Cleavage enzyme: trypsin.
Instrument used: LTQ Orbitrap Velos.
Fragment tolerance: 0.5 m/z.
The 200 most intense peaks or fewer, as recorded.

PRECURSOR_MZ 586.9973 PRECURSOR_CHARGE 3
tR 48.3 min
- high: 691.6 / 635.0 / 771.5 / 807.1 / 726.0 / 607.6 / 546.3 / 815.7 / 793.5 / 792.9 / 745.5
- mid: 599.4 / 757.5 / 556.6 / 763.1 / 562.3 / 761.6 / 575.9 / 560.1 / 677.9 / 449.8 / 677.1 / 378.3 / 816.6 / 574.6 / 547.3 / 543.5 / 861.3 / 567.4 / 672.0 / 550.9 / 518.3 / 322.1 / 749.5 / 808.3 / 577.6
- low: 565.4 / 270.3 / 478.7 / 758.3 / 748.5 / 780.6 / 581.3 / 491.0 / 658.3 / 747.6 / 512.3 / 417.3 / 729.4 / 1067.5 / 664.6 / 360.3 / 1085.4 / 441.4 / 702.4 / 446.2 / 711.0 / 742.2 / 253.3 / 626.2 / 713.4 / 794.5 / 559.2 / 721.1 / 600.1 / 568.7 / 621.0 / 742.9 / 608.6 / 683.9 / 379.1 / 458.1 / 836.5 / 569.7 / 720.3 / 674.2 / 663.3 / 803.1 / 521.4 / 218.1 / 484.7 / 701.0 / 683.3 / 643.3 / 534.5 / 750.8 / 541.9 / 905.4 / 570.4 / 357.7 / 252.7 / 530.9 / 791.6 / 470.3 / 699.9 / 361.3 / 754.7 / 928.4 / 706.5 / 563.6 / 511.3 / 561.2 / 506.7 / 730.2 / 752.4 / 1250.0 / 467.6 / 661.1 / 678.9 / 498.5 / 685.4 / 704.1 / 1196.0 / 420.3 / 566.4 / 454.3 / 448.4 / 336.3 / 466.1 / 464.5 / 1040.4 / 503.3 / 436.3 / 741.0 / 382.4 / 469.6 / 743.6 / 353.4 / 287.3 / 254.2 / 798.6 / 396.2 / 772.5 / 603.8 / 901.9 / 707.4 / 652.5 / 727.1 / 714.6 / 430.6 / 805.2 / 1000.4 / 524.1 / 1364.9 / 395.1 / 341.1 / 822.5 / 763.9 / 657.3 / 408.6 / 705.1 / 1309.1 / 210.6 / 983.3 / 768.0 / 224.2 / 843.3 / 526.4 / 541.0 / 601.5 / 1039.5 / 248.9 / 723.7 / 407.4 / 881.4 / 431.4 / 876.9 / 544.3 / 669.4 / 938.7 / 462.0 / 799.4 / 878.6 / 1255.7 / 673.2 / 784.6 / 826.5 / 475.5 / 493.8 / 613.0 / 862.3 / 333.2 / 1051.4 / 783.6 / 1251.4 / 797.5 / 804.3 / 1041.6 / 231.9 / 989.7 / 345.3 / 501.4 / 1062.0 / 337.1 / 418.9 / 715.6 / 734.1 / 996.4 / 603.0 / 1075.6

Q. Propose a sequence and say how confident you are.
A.
* LRFEPVRGLEAIC(+57.02)AK (99%)

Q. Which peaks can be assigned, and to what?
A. 218.1 (y2); 270.3 (b2); 378.3 (y3); 379.1 (y3 isotope); 417.3 (b3); 449.8 (b7^2); 546.3 (b4); 547.3 (b4 isotope); 562.3 (y5); 599.4 (b10^2); 607.6 (y11^2); 635.0 (b11^2); 643.3 (b5); 672.0 (y12^2); 691.6 (b12^2 or y6); 745.5 (y13^2); 771.5 (b13^2); 807.1 (b14^2)

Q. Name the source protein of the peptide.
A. Delta(24)-sterol reductase (DHCR24, Q15392), residues 240 to 254.

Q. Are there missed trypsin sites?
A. No cut occurred after R2 and R7, so the count is 2.

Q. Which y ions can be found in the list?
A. y2, y3, y5, y11, y12 and y13.

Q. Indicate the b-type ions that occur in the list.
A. b2, b3, b4, b5, b7, b10, b11, b13 and b14.